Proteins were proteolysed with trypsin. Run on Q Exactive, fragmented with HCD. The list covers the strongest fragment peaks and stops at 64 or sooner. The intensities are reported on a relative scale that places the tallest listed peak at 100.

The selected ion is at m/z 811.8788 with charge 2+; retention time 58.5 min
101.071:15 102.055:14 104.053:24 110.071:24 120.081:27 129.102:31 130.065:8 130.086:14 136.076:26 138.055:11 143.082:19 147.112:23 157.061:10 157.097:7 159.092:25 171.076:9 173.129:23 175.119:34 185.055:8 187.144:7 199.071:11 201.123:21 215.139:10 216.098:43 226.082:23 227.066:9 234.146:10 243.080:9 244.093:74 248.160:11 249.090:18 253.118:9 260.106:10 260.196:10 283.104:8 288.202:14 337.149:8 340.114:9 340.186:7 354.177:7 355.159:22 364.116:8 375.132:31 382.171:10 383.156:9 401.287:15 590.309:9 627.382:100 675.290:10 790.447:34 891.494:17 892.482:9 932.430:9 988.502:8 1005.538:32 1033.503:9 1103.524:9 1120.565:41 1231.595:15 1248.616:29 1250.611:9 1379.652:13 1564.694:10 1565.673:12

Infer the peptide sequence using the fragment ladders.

Precursor at m/z 811.8788 and 2+, hence neutral mass 1621.743 Da.

y ions, from the C-terminus, starting at water plus a proton (19.018):
y1 175.119: +156.101 = R
y2 288.202: +113.083 = L/I
y3 401.287: +113.085 = L/I
y5 627.382: +226.095 = a gap consistent with E + P
y6 790.447: +163.065 = Y
y7 891.494: +101.047 = T
y8 1005.538: +114.044 = N
y9 1120.565: +115.027 = D
y10 1248.616: +128.051 = Q
y11 1379.652: +131.036 = M
The whole peptide (MH+) lies 243.10 above the last y ion, matching a gap consistent with D + Q, or E + N, or G + W

b series, read from the N-terminus, beginning at a proton (1.007):
b2 244.093: +243.086 = a gap consistent with D + Q, or E + N, or G + W
b3 375.132: +131.039 = M

So far the sequence reads {243.086}MQDNTY{226.095}LLR, with masses in place of the unread parts. L stands for leucine or isoleucine, which have the same mass.

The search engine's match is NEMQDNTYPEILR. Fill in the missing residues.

243.086: NE, 243.086 by calculation
226.095: PE, 226.095 by calculation
The peptide's calculated mass is 1621.741 Da.

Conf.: very strong, 99%
Ions assigned: 627.382 -> y5 | 244.093 -> b2 | 216.098 -> a2 | 1120.565 -> y9 | 175.119 -> y1 | 790.447 -> y6 | 1005.538 -> y8 | 375.132 -> b3 | 1248.616 -> y10 | 136.076 -> imm Y | 104.053 -> imm M | 226.082 -> b2-H2O | 891.494 -> y7 | 101.071 -> imm Q | 401.287 -> y3 | 1231.595 -> y10-NH3 | 288.202 -> y2 | 102.055 -> imm E | 1379.652 -> y11 | 260.106 -> int MQ | 227.066 -> b2-NH3 | 988.502 -> y8-NH3 | 340.186 -> int PEI